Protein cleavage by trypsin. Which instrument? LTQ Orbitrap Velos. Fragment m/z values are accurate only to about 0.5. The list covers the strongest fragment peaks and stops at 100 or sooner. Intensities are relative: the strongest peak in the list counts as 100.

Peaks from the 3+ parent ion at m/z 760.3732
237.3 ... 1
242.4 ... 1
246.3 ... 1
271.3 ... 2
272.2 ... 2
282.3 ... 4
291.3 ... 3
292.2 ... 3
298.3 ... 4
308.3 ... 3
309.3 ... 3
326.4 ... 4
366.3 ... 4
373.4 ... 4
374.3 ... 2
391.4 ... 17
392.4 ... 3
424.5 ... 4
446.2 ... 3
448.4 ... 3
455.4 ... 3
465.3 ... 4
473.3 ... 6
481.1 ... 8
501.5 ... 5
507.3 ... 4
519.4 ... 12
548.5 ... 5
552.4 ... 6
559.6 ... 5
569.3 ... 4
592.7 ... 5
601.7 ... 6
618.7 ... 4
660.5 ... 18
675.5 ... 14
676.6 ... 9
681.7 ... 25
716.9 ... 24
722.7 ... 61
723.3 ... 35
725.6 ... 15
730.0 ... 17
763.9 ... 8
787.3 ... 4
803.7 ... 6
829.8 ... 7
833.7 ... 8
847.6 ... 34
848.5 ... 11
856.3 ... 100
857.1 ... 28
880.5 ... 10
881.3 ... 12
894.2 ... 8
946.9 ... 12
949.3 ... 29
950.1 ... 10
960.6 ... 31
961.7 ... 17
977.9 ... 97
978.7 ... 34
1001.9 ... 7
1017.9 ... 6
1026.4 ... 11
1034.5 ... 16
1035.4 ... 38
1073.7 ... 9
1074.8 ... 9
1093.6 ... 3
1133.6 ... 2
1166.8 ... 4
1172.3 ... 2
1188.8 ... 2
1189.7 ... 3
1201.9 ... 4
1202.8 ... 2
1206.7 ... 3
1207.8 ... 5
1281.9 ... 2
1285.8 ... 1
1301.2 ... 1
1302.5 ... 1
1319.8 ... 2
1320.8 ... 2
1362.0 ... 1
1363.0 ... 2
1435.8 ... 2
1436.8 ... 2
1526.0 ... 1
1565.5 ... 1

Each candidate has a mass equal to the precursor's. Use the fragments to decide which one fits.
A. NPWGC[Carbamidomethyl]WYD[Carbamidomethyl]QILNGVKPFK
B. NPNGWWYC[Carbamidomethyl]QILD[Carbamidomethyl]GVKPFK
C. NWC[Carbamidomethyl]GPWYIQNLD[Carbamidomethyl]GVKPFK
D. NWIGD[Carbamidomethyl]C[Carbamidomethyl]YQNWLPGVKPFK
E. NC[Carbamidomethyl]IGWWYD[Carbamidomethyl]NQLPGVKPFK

NPNGWWYC[Carbamidomethyl]QILD[Carbamidomethyl]GVKPFK, listed as B. How many b and y ions match? 7 for A, 22 for B, 14 for C, 6 for D and 7 for E.

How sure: fairly confident
Assigned peaks:
m/z 298.3: a3
m/z 308.3: b3-H2O
m/z 309.3: b3-NH3
m/z 366.3: b4-NH3
m/z 373.4: y3-H2O
m/z 391.4: y3
m/z 392.4: y3 isotope
m/z 481.1: y8 2+
m/z 501.5: y4-H2O
m/z 519.4: y4
m/z 552.4: b5-NH3
m/z 569.3: b5
m/z 601.7: y10 2+
m/z 660.5: b10 2+
m/z 675.5: y6
m/z 681.7: y11 2+
m/z 716.9: b11 2+
m/z 722.7: y17 3+
m/z 847.6: y7
m/z 848.5: y7 isotope
m/z 856.3: y13 2+
m/z 881.3: b14 2+
m/z 949.3: y14 2+
m/z 960.6: y8
m/z 961.7: y8 isotope
m/z 977.9: y15 2+
m/z 1034.5: y16 2+
m/z 1073.7: y9
m/z 1201.9: y10
m/z 1202.8: y10 isotope